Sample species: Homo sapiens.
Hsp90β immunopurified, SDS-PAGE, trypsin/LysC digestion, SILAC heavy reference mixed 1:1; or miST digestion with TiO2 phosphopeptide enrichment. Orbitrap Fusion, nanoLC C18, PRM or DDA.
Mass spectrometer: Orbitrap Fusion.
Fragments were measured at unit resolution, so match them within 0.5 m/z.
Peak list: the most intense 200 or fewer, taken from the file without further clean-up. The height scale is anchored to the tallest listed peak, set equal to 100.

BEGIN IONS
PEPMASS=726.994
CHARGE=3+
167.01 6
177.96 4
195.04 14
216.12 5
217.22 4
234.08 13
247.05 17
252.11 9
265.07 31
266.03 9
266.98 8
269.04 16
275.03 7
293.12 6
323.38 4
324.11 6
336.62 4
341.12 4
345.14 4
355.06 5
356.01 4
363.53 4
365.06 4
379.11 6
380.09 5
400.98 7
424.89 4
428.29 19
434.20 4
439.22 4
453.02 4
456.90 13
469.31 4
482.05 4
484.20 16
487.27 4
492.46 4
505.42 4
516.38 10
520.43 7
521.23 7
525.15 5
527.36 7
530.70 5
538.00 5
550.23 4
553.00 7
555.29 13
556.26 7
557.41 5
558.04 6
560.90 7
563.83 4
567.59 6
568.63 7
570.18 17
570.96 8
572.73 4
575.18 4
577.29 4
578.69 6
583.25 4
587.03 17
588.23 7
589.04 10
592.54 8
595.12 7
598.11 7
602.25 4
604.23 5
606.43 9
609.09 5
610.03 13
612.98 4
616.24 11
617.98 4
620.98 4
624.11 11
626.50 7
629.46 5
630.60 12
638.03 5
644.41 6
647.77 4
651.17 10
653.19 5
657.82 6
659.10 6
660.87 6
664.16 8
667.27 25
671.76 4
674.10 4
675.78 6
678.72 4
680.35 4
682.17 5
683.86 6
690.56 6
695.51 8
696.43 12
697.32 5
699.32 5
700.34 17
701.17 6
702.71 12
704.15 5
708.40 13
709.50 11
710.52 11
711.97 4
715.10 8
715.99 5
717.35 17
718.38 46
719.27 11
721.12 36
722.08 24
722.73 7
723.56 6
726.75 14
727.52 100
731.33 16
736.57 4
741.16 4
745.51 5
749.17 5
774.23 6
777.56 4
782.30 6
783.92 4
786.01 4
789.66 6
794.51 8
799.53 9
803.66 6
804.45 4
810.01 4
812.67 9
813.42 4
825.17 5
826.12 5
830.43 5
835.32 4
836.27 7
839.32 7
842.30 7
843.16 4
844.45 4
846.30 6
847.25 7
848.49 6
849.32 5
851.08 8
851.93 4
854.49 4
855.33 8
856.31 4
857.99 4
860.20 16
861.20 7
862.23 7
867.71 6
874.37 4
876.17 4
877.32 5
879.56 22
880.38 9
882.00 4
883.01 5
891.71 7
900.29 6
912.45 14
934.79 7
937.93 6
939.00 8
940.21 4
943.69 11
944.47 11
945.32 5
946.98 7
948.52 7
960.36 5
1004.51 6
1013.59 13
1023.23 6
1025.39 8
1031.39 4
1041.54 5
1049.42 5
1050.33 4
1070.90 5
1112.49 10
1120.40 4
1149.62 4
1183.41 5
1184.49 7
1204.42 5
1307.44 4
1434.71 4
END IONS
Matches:
1. EYEGHEDK[Label:13C(6)15N(2)]AAEGHYASQNK[Label:13C(6)15N(2)] | near certain, 99%
Formula: C79[13C]12H131N23[15N]4O35; Theoretical neutral mass: 2177.9585 Da; Explained intensity: 25%; Backbone bonds with an ion: 15 of 18; Precursor neutral mass: 2177.960 Da; Residues whose order the peaks leave open: K8-A9, S16-Q17, N18-K19
Peak assignments: 718.38 y6; 721.12 p-H2O 3+; 265.07 a2; 879.56 y16 2+; 428.29 y7 2+; 700.34 y6-H2O; 570.18 b10 2+; 587.03 y16 3+; 484.20 y4; 860.20 b7; 731.33 b13 2+; 269.04 y2; 912.45 y8; 555.29 y5; 616.24 b5; 719.27 y6 iso1; 1112.49 y10; 851.08 y15 2+; 855.33 y7; 1025.39 y18 2+; 275.03 b2-H2O; 521.23 y9 2+; 861.20 b7 iso1; 782.30 y14 2+; 701.17 y6-H2O iso1; 293.12 b2; 1041.54 y9; 856.31 y7 iso1; 1434.71 y13